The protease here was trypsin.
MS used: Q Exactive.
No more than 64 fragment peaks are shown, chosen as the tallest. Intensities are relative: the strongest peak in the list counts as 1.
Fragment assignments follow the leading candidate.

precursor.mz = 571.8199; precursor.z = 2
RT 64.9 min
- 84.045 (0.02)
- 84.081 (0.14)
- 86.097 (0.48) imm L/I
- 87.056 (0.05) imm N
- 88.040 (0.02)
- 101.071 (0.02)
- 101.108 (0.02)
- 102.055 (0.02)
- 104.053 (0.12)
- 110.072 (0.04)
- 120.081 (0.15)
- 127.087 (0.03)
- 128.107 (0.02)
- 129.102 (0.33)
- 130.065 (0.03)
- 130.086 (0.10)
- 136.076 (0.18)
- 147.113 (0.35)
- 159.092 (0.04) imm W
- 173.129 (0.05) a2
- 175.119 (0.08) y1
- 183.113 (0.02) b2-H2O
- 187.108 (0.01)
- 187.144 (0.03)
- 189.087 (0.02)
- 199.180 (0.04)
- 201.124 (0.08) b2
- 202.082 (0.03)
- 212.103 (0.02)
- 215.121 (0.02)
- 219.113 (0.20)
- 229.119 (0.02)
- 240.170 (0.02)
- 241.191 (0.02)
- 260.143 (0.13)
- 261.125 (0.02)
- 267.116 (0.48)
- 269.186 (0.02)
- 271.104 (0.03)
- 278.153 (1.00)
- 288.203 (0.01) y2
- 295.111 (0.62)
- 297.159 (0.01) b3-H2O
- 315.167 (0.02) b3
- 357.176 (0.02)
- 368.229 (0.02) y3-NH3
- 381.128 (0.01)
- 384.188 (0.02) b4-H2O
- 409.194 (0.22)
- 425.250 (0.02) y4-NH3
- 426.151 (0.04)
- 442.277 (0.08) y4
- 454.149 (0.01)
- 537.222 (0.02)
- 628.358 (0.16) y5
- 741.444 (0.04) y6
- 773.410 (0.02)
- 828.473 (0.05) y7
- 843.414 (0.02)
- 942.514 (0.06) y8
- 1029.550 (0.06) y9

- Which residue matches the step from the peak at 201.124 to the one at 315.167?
  Gap: 114.043 | Match: asparagine (N) | Residue mass: 114.043

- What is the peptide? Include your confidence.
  {"ISNSLWGPLR": "confident"}

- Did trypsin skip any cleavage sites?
  The peptide contains none.

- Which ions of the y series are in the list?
  y1, y2, y4, y5, y6, y7, y8 and y9.